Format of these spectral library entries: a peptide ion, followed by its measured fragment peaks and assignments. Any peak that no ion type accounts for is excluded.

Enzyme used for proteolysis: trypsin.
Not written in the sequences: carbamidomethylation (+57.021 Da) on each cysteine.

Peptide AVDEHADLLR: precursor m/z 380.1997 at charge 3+
84.045 = 5 "E-H2O immonium"
86.097 = 100 "L/I immonium"
88.040 = 4 "D immonium"
102.055 = 3 "E immonium"
110.071 = 25 "H immonium"
143.118 = 59 "a2"
158.092 = 3 "y1-NH3"
159.076 = 11 "int AD-CO"
171.113 = 12 "b2"
175.119 = 18 "y1"
187.071 = 3 "int AD"
199.180 = 41 "int LL-CO"
201.123 = 9 "int DL-CO"
209.103 = 3 "int HA"
227.175 = 15 "int LL"
229.117 = 3 "int DL"
249.097 = 4 "int EH-H2O"
267.108 = 5 "int EH"
288.202 = 4 "y2"
362.707 = 40 "y6++"
364.123 = 4 "int DEH-H2O"
382.134 = 7 "int DEH"
401.287 = 9 "y3"
418.226 = 20 "y7-H2O++"
427.228 = 5 "y7++"
484.742 = 26 "y8++"
516.313 = 12 "y4"
534.276 = 7 "y9++"
587.351 = 29 "y5"
724.408 = 8 "y6"
Probability correct: 99%

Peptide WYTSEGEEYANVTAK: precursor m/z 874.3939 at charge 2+
129.102 = 43 "y1-H2O"
136.076 = 71 "Y immonium"
147.113 = 17 "y1"
159.091 = 46 "W immonium"
218.149 = 15 "y2"
265.119 = 14 "int YT"
293.112 = 35 "int EY"
319.197 = 32 "y3"
322.155 = 100 "a2"
350.150 = 38 "b2"
418.264 = 9 "y4"
451.197 = 24 "b3"
532.308 = 17 "y5"
603.346 = 21 "y6"
766.410 = 26 "y7"
895.453 = 25 "y8"
1024.494 = 13 "y9"
1081.516 = 67 "y10"
1210.556 = 23 "y11"
1297.590 = 37 "y12"
1398.639 = 70 "y13"
Probability correct: 99%

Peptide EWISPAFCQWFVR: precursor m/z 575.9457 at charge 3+
120.081 = 100 "F immonium"
133.043 = 31 "C(cam) immonium"
141.102 = 12 "int PA-CO"
157.097 = 6 "int SP-CO"
159.092 = 32 "W immonium"
169.097 = 18 "int PA"
173.128 = 6 "int IS-CO"
175.119 = 39 "y1"
185.093 = 9 "int SP"
201.123 = 15 "int IS"
256.129 = 18 "int SPA"
257.160 = 5 "y2-NH3"
274.187 = 21 "y2"
288.135 = 15 "a2"
289.096 = 12 "int CQ"
295.657 = 6 "y4-NH3++"
298.117 = 18 "b2-H2O"
308.107 = 9 "int FC"
316.128 = 20 "b2"
316.166 = 9 "int PAF"
403.197 = 5 "int SPAF"
404.230 = 3 "y3-NH3"
411.203 = 12 "b3-H2O"
421.256 = 56 "y3"
429.215 = 10 "b3"
439.705 = 6 "y6-NH3++"
498.233 = 20 "b4-H2O"
516.244 = 10 "b4"
597.283 = 5 "y9-NH3++"
605.795 = 13 "y9++"
607.335 = 74 "y4"
649.309 = 4 "y10++"
666.319 = 11 "b6-H2O"
684.335 = 17 "b6"
718.371 = 17 "y5-NH3"
735.394 = 63 "y5"
831.399 = 7 "b7"
878.390 = 10 "y6-NH3"
895.424 = 49 "y6"
1042.491 = 28 "y7"
Probability correct: 99%